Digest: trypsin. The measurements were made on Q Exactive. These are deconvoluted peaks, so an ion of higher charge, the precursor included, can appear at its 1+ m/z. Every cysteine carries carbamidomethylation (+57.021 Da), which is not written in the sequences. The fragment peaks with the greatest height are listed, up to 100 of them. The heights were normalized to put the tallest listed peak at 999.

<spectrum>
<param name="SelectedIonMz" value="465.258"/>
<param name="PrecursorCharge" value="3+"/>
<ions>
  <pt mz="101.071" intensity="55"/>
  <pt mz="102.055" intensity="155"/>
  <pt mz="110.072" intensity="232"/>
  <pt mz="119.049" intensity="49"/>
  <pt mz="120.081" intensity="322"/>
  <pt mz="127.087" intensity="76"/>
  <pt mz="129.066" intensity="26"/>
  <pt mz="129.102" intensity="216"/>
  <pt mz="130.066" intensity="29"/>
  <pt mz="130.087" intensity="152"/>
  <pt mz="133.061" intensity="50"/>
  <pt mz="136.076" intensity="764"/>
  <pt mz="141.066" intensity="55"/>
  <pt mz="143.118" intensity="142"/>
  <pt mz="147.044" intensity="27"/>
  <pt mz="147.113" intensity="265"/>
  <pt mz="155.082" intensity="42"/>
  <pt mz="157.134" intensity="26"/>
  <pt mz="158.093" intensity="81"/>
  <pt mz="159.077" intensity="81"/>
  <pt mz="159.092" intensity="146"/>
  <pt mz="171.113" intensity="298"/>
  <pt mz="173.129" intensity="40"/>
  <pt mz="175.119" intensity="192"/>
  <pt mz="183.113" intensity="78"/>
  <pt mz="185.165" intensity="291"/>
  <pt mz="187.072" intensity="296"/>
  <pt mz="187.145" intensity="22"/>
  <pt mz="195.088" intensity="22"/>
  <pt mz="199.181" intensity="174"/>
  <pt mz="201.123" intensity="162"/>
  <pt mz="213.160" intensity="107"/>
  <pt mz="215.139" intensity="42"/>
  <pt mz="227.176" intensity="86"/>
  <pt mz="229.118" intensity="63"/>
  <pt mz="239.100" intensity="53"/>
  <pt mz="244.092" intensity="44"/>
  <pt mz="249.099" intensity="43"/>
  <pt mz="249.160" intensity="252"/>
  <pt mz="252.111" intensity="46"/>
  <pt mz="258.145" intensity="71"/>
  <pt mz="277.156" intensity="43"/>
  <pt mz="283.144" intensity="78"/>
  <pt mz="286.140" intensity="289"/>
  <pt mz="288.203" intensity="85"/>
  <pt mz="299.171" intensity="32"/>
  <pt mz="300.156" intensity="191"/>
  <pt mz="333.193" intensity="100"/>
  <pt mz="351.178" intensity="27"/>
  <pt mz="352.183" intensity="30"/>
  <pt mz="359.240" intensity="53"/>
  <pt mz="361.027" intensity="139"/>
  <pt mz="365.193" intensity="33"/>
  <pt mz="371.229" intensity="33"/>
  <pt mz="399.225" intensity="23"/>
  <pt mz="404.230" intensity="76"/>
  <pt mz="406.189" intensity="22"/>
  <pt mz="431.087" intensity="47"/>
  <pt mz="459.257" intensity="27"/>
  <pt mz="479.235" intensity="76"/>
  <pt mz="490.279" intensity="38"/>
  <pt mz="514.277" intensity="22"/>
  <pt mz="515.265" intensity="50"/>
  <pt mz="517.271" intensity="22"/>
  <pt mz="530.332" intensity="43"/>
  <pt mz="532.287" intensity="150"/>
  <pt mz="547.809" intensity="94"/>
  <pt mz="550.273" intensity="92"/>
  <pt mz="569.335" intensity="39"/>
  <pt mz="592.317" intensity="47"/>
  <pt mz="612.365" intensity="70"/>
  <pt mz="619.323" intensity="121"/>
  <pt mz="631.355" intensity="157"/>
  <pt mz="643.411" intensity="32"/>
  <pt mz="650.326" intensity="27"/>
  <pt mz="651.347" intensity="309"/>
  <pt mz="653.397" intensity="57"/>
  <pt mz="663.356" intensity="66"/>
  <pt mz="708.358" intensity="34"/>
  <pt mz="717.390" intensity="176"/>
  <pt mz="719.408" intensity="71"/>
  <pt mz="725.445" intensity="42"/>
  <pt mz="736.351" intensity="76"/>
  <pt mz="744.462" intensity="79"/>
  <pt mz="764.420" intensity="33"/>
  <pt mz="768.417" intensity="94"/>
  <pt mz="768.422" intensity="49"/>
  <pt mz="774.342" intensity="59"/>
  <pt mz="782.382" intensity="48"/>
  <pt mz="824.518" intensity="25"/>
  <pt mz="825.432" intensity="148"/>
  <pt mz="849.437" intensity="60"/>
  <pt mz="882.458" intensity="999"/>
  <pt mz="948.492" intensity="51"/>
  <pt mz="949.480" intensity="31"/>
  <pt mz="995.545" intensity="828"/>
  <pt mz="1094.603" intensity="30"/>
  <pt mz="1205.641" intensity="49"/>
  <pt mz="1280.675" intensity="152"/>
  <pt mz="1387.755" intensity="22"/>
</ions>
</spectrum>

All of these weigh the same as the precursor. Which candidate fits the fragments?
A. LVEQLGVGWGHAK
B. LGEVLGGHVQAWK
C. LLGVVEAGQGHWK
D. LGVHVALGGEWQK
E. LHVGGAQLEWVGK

B, LGEVLGGHVQAWK. Matched b and y ions per candidate: 3 for A, 16 for B, 4 for C, 3 for D and 3 for E.

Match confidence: high
Matched peaks: 101.07 [immonium Q], 102.06 [immonium E], 110.07 [immonium H], 129.10 [y1-H2O], 130.09 [y1-NH3], 143.12 [a2], 147.11 [y1], 159.09 [immonium W], 171.11 [b2], 252.11 [internal-GGH], 286.14 [internal-GEV], 299.17 [internal-VQA], 300.16 [b3], 333.19 [y2], 351.18 [internal-GGHV], 365.19 [internal-HVQ], 371.23 [a4], 399.23 [b4], 404.23 [y3], 459.26 [precursor-H2O³⁺], 514.28 [y4-H2O], 515.27 [y4-NH3], 532.29 [y4], 547.81 [y10²⁺], 569.34 [b6], 631.36 [y5], 768.42 [y6], 825.43 [y7], 882.46 [y8], 995.55 [y9], 1094.60 [y10], 1205.64 [y11-H2O], 1280.68 [y12]